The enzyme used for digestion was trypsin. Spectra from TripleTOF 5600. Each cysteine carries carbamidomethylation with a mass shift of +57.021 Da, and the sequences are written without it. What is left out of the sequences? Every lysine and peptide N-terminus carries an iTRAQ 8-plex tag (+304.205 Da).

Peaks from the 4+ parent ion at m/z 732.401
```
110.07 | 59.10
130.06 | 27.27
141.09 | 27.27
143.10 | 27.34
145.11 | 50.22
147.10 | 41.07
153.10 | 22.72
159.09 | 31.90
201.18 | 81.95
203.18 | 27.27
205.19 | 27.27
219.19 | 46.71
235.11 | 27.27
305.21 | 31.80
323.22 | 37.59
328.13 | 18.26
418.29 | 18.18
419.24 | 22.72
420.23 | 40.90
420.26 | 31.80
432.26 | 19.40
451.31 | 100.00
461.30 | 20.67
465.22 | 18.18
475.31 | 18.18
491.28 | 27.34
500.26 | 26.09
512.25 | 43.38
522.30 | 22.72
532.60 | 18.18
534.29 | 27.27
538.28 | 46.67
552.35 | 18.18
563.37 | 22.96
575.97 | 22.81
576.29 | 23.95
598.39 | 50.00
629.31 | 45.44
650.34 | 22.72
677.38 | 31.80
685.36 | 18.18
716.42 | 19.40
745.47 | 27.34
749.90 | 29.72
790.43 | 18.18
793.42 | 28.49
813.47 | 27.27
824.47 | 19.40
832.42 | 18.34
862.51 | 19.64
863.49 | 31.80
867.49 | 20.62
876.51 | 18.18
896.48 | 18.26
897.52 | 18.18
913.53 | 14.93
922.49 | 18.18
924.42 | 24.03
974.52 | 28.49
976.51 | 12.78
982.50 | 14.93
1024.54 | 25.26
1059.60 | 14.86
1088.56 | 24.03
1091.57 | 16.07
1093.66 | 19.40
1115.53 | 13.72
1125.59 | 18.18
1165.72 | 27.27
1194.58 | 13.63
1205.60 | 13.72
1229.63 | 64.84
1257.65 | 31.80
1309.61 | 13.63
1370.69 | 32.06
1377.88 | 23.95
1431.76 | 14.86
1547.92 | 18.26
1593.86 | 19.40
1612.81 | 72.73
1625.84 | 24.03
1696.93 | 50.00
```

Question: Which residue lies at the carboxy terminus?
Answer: K = lysine.

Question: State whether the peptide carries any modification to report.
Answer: None.

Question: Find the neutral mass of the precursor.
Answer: From (m/z − 1.00728) × 4 we get 2925.575 Da.

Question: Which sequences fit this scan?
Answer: DAFDRNPHLQNLLLDDFFK
Certainty: fairly high, 90%

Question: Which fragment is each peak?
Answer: 110.07: Imm-H; 305.21: whole tag; 451.31: y1; 491.28: b2; 500.26: b10(3+); 512.25: b6(2+); 538.28: b11(3+); 575.97: b12(3+); 598.39: y2; 629.31: b8(2+); 745.47: y3; 1091.57: b16(2+); 1229.63: b18-18(2+); 1257.65: b8; 1370.69: b9; 1612.81: b11